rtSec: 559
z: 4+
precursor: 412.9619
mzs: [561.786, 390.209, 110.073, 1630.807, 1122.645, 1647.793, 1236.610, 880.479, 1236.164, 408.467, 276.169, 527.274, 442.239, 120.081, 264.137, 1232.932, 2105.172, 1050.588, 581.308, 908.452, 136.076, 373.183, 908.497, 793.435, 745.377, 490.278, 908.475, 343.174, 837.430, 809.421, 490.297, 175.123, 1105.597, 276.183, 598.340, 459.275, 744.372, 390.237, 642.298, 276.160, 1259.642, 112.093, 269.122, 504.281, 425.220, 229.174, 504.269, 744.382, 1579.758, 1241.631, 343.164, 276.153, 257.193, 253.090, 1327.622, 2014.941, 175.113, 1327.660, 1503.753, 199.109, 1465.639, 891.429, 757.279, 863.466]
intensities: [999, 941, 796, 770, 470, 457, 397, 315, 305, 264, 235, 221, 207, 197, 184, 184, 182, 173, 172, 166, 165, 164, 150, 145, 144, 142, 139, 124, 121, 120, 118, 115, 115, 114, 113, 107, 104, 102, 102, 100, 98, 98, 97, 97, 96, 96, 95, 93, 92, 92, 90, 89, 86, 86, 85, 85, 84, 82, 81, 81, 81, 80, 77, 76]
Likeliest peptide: REGVRYFVDHNTR
ID confidence: 0.99
Modified residues: none | Matched intensity: 51% | Bond coverage: 9 of 12 | Precursor neutral mass: 1647.818 Da | Stretches of unproven order: R1-G3, Y6-F7
Identified fragments: imm. H at 110.073 | imm. F at 120.081 | imm. Y at 136.076 | y1 at 175.123 | internal DH at 253.090 | y4(2+) at 264.137 | b2-17 at 269.122 | y2 at 276.169 | b3 at 343.174 | y3-17 at 373.183 | y3 at 390.209 | parent-18(4+) at 408.467 | b4-17 at 425.220 | b4 at 442.239 | b8(2+) at 504.269 | y4 at 527.274 | b9(2+) at 561.786 | b5-17 at 581.308 | b5 at 598.340 | y5 at 642.298 | b6-17 at 744.382 | a7 at 880.479 | b7-17 at 891.429 | b7 at 908.475 | b10-18 at 1241.631 | b10 at 1259.642

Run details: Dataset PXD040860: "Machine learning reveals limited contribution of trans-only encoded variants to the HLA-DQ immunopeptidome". Sample from Homo sapiens. Note that the peptides were measured with no protease digestion. Mass spectrometer: TripleTOF 5600.